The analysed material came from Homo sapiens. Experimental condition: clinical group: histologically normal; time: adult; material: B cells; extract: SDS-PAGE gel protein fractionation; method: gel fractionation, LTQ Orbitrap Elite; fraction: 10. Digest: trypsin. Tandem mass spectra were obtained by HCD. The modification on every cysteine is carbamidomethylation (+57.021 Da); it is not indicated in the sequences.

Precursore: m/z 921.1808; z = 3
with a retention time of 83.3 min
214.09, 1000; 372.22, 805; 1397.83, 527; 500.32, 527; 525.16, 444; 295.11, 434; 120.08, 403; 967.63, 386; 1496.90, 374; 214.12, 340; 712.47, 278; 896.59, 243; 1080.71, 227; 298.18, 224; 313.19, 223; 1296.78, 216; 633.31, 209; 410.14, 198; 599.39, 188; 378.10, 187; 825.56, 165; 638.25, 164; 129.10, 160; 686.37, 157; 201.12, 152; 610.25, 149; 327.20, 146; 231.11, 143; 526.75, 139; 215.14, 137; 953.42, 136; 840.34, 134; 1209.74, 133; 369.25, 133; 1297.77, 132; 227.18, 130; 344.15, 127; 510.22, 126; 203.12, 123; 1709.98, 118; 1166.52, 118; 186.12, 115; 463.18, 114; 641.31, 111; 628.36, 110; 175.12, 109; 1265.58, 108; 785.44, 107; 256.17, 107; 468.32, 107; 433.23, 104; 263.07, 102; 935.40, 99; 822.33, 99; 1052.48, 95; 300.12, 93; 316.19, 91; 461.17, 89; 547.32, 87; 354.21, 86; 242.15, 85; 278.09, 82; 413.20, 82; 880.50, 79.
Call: FM(ox)DDITTIVNVVTSEIAALLVKPQK (probable)
Precursor error: +8.1 ppm
Protein: Dedicator of cytokinesis protein 8 (DOCK8, Q8NF50)
Residues: 1016-1040
Taxon: Homo sapiens
Observed mass: 2760.521 Da
Peak labels: [(372.22, "y_3"), (500.32, "y_4"), (599.39, "y_5"), (712.47, "y_6"), (825.56, "y_7"), (896.59, "y_8"), (967.63, "y_9"), (1080.71, "y_10"), (1209.74, "y_11"), (1296.78, "y_12"), (1397.83, "y_13"), (1496.90, "y_14"), (295.11, "b_2"), (410.14, "b_3"), (525.16, "b_4"), (638.25, "b_5"), (840.34, "b_7"), (953.42, "b_8"), (1052.48, "b_9"), (1166.52, "b_10"), (129.10, "y_1-H2O"), (354.21, "y_3-H2O"), (242.15, "y_4-NH3 2+"), (231.11, "b_2-CH4SO"), (461.17, "b_4-CH4SO"), (822.33, "b_7-H2O"), (935.40, "b_8-H2O"), (610.25, "a_5"), (186.12, "internal VN-CO"), (201.12, "internal VT"), (214.12, "internal VN"), (215.14, "internal IT"), (227.18, "internal LL"), (256.17, "internal IAA"), (263.07, "internal M(ox)D"), (298.18, "internal ITT-H2O"), (313.19, "internal VNV"), (316.19, "internal ITT"), (327.20, "internal IVN"), (344.15, "internal DDI"), (369.25, "internal IAAL"), (378.10, "internal M(ox)DD"), (120.08, "imm. F")]